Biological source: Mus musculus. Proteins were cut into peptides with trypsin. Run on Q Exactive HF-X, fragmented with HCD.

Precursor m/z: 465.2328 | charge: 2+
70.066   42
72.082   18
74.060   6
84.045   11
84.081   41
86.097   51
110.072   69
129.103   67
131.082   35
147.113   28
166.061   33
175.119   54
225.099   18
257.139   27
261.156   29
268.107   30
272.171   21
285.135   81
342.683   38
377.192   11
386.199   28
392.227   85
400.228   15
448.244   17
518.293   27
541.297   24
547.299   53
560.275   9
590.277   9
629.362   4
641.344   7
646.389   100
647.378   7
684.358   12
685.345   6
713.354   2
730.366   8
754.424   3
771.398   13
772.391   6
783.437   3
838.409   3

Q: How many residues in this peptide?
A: Length: 8 residues.

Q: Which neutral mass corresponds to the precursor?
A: 928.451 Da, calculated as (m/z − 1.00728) × 2.

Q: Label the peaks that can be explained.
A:
P immonium: 70.066
Q-NH3 immonium: 84.045
H immonium: 110.072
a2: 131.082
y1: 175.119
y2: 272.171
y5²⁺: 342.683
y6-H2O²⁺: 377.192
y6²⁺: 386.199
y3: 400.228
y4: 547.299
y5: 684.358
y6: 771.398

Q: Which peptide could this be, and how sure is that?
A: SASHFQPR (0.99)